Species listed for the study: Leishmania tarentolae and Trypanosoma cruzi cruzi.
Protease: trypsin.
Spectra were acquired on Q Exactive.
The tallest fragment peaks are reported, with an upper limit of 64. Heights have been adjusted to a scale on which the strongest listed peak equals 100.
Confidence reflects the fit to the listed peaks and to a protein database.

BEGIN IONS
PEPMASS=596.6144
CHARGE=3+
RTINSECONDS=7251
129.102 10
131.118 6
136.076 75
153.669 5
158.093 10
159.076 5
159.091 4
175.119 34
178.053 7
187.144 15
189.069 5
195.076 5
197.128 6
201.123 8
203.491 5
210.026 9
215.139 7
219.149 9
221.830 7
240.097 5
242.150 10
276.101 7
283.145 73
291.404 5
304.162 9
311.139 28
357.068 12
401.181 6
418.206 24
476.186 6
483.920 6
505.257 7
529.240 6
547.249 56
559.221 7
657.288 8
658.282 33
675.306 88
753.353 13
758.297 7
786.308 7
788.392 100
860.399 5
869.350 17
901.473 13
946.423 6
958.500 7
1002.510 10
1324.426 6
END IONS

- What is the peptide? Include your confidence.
    FYMGSAETILQENER [99%]

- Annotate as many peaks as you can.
  imm Y 136.08
y(1)-17 158.09
internal SA 159.08
y(1) 175.12
internal TI-28 187.14
internal MG 189.07
internal TI-18 197.13
internal TI 215.14
internal LQ 242.15
internal MGS 276.10
a(2) 283.15
y(2) 304.16
b(2) 311.14
y(3)-17 401.18
y(3) 418.21
y(4)-18 529.24
y(4) 547.25
y(5)-17 658.28
y(5) 675.31
b(7) 786.31
y(6) 788.39
b(8)-18 869.35
y(7) 901.47